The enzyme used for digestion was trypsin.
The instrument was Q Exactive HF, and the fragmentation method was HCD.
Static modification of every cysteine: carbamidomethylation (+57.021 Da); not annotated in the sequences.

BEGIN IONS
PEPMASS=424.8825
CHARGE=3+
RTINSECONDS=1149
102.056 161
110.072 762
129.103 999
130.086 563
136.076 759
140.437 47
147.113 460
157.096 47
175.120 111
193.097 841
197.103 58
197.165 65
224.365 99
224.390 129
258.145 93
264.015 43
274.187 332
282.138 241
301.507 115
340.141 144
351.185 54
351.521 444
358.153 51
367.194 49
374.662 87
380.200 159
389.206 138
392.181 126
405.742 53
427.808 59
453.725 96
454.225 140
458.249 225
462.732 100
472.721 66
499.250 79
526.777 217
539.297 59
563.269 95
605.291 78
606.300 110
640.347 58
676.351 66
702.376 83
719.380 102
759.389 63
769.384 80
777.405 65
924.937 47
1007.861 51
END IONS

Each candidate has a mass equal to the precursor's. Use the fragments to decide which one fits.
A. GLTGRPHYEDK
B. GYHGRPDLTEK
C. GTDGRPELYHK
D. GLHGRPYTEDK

The answer is B. Matched b and y ions stand at 2 for A, 7 for B, 1 for C and 1 for D.

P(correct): 99%
Annotated peaks:
imm(E)	102.06
imm(H)	110.07
y1-H2O	129.10
y1-NH3	130.09
imm(Y)	136.08
y1	147.11
a2	193.10
y2-H2O	258.15
b3-H2O	340.14
y9+++	351.52
b3	358.15
b7++	392.18
y8++	458.25
b9++	499.25
y9++	526.78
y6	702.38